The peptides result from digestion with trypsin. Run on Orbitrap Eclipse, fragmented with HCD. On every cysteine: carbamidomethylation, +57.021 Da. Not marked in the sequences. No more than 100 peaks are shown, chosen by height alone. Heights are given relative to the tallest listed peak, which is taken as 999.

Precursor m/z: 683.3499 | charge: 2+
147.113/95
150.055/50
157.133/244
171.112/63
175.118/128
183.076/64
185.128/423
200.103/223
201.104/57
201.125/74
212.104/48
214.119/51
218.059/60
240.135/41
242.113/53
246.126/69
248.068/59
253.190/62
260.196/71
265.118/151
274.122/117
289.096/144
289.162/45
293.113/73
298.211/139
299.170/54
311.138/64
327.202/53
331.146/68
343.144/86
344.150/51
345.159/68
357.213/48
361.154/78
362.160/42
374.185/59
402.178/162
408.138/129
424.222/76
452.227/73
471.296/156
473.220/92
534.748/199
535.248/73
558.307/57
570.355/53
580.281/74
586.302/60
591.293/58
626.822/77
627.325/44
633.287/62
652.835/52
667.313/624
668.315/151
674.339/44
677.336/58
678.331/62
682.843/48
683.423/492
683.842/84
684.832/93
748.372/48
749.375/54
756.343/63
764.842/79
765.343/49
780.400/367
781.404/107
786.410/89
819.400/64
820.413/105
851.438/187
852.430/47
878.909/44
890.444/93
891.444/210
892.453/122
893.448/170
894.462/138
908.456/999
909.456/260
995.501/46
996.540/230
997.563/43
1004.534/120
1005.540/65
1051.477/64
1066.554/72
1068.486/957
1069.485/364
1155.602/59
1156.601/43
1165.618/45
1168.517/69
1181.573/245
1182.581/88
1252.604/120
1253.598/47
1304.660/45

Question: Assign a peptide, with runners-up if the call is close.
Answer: IAICGAISQYNR (99%)

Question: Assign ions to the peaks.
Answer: 175.118 [y1], 289.162 [y2], 452.227 [y3], 580.281 [y4], 667.313 [y5], 780.400 [y6], 851.438 [y7], 908.456 [y8], 1068.486 [y9], 534.748 [y9 2+], 1181.573 [y10], 591.293 [y10 2+], 1252.604 [y11], 185.128 [b2], 298.211 [b3], 586.302 [b6], 786.410 [b8], 890.444 [y8-H2O], 157.133 [a2], 558.307 [a6], 674.339 [p-H2O 2+], 201.125 [int IS], 218.059 [int CG], 246.126 [int IC-CO], 274.122 [int IC], 289.096 [int CGA], 331.146 [int ICG], 345.159 [int AIC], 402.178 [int AICG], 535.248 [y9 2+ 13C], 668.315 [y5 13C], 781.404 [y6 13C], 909.456 [y8 13C], 1069.485 [y9 13C], 1182.581 [y10 13C], 1253.598 [y11 13C]

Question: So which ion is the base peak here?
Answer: The peak at m/z 908.456 belongs to y8, i.e. the last 8 residues (GAISQYNR), charge 1+.

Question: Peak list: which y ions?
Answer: y1, y2, y3, y4, y5, y6, y7, y8, y9, y10 and y11.